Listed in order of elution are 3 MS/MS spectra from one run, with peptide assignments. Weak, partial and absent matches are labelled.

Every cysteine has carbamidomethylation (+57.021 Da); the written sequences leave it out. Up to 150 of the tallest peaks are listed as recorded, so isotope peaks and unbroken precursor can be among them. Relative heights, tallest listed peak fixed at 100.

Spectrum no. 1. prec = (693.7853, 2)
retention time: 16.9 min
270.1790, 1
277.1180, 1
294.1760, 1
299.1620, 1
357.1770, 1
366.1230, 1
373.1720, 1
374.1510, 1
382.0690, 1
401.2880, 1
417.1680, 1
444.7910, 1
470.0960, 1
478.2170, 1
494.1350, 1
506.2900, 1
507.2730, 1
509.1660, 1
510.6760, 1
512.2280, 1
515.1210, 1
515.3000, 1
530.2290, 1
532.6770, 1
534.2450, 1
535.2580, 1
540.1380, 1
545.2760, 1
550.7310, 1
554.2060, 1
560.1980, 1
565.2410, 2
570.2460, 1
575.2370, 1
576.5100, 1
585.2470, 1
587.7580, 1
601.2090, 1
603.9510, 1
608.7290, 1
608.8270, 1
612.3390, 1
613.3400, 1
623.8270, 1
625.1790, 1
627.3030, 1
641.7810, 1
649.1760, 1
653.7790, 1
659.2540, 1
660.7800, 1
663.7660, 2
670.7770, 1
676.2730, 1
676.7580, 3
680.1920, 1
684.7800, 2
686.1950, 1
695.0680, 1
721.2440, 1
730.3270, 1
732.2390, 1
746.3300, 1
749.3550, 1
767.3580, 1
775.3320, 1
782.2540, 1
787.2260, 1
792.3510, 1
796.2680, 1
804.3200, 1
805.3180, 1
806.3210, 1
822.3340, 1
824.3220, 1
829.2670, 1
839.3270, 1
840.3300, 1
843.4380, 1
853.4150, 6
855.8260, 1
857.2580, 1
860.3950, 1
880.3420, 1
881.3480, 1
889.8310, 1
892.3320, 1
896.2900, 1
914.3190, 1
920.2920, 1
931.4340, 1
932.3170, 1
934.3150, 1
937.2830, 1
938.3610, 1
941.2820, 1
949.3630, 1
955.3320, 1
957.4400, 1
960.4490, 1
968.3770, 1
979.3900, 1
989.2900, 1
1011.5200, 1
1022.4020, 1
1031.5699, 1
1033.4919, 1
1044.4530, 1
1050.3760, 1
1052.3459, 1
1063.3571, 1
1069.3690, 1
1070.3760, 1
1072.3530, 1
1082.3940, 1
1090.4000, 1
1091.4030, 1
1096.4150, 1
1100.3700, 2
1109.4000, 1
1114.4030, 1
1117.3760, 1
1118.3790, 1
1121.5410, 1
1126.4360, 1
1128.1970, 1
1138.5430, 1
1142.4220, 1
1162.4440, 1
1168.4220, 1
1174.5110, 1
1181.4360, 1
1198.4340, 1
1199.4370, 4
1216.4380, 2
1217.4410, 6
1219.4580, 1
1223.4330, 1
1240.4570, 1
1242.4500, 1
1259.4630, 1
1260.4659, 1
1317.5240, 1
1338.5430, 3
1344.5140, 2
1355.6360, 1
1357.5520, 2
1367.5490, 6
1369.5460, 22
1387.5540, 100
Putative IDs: {"AVVGEEALSSEDK with an iron(III) ion in place of three protons (+52.911 Da) (unlocalised)": 0.40}
Annotation: 270.1790 b3, 373.1720 y3-H2O, 374.1510 y3-NH3, 478.2170 y4, 509.1660 b5, 565.2410 y5, 608.7290 y11²⁺, 684.7800 parent-H2O²⁺, 749.3550 y7, 804.3200 b8-H2O, 822.3340 b8, 860.3950 y8-H2O, 1100.3700 y10-NH3, 1117.3760 y10, 1118.3790 y10 isotope, 1198.4340 y11-H2O, 1199.4370 y11-NH3, 1216.4380 y11, 1240.4570 b12

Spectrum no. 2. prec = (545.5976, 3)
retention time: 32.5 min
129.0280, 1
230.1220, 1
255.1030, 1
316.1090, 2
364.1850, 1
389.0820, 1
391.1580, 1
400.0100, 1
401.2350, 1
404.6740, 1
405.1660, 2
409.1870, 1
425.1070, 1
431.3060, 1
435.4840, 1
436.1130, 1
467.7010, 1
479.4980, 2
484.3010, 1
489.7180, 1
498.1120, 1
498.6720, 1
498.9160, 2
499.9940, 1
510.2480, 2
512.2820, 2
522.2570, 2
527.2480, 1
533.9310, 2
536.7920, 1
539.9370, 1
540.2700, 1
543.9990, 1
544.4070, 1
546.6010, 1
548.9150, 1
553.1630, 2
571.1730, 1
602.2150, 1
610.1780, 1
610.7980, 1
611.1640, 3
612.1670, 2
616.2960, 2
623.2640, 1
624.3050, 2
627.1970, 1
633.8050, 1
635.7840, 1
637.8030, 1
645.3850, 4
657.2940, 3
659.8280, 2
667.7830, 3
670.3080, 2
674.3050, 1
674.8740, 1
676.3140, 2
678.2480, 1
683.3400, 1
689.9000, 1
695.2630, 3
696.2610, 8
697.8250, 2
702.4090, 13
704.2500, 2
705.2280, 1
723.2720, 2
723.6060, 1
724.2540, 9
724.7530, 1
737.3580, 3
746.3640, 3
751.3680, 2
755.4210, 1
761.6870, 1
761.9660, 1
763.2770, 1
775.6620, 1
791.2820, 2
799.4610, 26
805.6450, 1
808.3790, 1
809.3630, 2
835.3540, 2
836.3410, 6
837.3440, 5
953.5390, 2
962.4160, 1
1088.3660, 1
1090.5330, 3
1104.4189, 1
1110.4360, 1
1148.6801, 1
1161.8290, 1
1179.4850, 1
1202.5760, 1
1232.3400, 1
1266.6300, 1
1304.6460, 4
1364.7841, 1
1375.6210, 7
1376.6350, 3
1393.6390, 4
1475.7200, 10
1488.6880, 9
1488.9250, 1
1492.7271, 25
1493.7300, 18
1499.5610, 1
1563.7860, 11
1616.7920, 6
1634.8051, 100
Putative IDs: {"AAVEEGILPGGGTGLLK with an iron(III) ion in place of three protons (+52.911 Da); the site is not settled": 0.90}
Source protein: Heat shock protein 60 (PDIGIT_LOCUS6736, A0A9W4UG47)
Annotation: 539.9370 parent-NH3³⁺, 540.2700 parent-NH3³⁺ isotope, 610.1780 b6, 645.3850 y7, 702.4090 y8, 799.4610 y9, 836.3410 b8, 837.3440 b8 isotope, 1375.6210 b15, 1376.6350 b15 isotope, 1393.6390 y14, 1475.7200 y15-NH3, 1488.6880 b16, 1492.7271 y15, 1493.7300 y15 isotope, 1563.7860 y16, 1634.8051 parent

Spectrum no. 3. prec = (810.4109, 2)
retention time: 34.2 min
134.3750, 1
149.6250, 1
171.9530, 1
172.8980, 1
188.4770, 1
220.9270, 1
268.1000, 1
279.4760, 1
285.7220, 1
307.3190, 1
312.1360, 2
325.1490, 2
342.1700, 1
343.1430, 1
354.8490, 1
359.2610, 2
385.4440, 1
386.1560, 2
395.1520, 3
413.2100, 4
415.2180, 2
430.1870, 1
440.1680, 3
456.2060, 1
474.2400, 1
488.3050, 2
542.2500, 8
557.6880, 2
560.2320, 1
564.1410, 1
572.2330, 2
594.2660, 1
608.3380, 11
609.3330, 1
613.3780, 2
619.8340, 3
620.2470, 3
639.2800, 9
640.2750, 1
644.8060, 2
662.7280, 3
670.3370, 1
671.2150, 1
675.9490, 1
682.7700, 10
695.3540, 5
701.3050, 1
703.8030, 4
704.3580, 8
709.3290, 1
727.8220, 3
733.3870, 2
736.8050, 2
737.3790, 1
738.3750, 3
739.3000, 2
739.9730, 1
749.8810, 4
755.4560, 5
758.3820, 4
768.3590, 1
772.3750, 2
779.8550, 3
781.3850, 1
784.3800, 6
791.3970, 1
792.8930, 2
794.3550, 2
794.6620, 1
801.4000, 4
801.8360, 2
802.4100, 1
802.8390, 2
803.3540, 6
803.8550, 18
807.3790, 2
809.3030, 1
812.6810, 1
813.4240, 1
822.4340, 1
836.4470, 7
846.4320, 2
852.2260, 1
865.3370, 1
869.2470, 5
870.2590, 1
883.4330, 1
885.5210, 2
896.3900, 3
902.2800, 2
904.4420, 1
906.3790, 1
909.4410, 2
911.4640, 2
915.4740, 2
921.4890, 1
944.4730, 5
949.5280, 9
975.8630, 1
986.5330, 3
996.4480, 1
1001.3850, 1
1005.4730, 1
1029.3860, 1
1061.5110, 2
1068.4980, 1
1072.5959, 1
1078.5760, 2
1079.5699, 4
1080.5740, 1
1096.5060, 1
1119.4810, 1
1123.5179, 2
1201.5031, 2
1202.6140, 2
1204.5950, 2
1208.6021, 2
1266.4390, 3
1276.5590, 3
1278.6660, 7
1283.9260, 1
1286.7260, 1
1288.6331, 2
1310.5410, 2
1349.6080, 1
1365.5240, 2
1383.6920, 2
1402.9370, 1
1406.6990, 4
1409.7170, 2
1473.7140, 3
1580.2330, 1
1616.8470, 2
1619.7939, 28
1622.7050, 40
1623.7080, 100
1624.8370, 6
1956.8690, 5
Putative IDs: {"NVQAEELVEFASGVK": 0.99}
Mods: none; Theoretical neutral mass: 1618.8203 Da; Bonds covered: 9 of 14; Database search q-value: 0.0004; Source protein: ATP synthase subunit alpha (PDIGIT_LOCUS2153, A0A9W4U388); Cleavage: one end was not made by the enzyme
Annotation: 325.1490 b3-NH3, 342.1700 b3, 413.2100 b4, 542.2500 b5, 608.3380 y6, 695.3540 y13-NH3²⁺, 737.3790 y7, 784.3800 b7, 801.4000 parent-H2O²⁺, 836.4470 y8, 883.4330 b8, 949.5280 y9, 1078.5760 y10, 1278.6660 y12, 1406.6990 y13, 1473.7140 b14

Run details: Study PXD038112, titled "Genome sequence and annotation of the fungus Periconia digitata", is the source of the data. The sample derives from Periconia digitata. Mycelium ground in liquid nitrogen, sequential Tris/NaCl/urea/guanidine extraction, reduction, alkylation, trypsin digestion, C18 cleanup; nanoUHPLC timsTOF Pro PASEF DDA, Aurora C18 column, 57 min gradient. Recorded for this sample: strain: Y3 (CNCM I-4278); material: mycelium. Peptides were generated by digestion with trypsin. Acquisition was done on timsTOF Pro.